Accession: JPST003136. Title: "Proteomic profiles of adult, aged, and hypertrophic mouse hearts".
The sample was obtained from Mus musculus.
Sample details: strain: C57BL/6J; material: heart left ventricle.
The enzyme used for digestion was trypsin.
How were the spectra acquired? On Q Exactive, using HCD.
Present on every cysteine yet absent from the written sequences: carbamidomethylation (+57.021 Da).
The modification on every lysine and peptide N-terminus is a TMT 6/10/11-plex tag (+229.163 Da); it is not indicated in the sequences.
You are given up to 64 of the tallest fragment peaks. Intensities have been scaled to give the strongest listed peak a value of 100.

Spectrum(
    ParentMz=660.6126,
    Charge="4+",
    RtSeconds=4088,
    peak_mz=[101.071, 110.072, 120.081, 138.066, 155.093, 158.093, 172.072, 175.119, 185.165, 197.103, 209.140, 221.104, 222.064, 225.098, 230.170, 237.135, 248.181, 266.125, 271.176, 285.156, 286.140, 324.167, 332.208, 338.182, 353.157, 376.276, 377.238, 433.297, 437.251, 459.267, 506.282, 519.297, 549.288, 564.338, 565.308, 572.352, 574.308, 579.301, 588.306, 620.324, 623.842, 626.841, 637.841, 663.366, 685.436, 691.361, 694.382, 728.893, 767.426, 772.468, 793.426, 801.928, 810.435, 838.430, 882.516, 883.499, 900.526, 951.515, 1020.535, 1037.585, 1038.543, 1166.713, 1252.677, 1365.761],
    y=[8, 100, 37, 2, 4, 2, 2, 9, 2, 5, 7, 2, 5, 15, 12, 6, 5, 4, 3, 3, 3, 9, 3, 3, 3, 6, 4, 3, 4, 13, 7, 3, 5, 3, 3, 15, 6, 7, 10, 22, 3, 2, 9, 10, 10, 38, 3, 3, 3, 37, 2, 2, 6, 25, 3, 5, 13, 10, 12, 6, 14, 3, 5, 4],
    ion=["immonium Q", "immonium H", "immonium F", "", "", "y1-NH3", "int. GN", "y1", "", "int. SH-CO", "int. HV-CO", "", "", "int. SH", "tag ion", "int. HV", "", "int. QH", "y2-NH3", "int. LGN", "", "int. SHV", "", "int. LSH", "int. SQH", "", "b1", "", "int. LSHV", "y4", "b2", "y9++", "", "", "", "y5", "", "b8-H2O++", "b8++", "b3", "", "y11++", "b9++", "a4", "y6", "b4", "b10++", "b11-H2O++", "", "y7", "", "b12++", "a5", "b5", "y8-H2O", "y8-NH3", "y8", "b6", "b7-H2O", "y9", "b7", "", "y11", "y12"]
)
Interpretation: FENAFLSHVISQHQSLLGNIR
Probability: 0.99
Mods: only the fixed ones
Theoretical neutral mass: 2638.4183 Da
Precursor mass error: +1.1 ppm
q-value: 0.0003
From protein: ATP synthase F(1) complex subunit alpha, mitochondrial (Atp5f1a, Q03265)
Species: Mus musculus